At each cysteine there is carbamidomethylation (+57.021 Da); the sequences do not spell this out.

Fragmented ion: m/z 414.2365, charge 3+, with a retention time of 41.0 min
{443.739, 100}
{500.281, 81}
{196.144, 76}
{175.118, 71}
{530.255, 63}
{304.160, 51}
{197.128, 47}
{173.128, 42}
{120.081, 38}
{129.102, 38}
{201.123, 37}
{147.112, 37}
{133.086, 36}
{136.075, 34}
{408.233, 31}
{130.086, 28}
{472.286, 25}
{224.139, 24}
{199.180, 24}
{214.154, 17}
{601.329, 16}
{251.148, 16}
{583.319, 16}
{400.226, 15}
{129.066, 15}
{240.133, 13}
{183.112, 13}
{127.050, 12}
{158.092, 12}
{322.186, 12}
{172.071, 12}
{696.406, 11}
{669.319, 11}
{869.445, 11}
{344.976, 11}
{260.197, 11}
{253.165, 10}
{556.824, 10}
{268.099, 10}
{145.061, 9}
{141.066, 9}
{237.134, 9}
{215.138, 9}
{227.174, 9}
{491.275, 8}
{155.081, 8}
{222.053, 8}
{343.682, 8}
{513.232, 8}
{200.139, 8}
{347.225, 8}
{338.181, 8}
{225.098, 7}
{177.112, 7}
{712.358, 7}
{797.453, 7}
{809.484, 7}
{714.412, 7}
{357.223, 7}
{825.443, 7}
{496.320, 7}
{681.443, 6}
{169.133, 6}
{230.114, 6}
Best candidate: QLLSLRPEER
P(correct): 99%
Modified residues: none | Theoretical neutral mass: 1239.6935 Da | Mass error: -4.7 ppm | Share of listed intensity explained: 40% | From protein: ATP-dependent DNA helicase Q4 (Recql4, Q75NR7) | Protein positions: 1153-1162 | Species: Mus musculus | Measured neutral mass: 1239.688 Da
Fragment matches: 175.118 y1 +R, 304.160 y2 +E, 530.255 y4 +PE, 343.682 y5²⁺ +R, 400.226 y6²⁺ +L, 443.739 y7²⁺ +S, 500.281 y8²⁺ +L, 556.824 y9²⁺ +L, 158.092 y1-NH3, 513.232 y4-NH3, 869.445 y7-NH3, 491.275 y8-H2O²⁺, 224.139 b2-H2O, 347.225 b6-H2O²⁺, 214.154 a2, 408.233 precursor-H2O³⁺, 357.223 internal SLR

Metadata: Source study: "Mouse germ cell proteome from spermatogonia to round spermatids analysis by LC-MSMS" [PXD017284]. This sample is of Mus musculus origin. Sample details: material: male germ cells; fraction: fraction 3. Proteolysis: trypsin. Instrument: Q Exactive HF, HCD.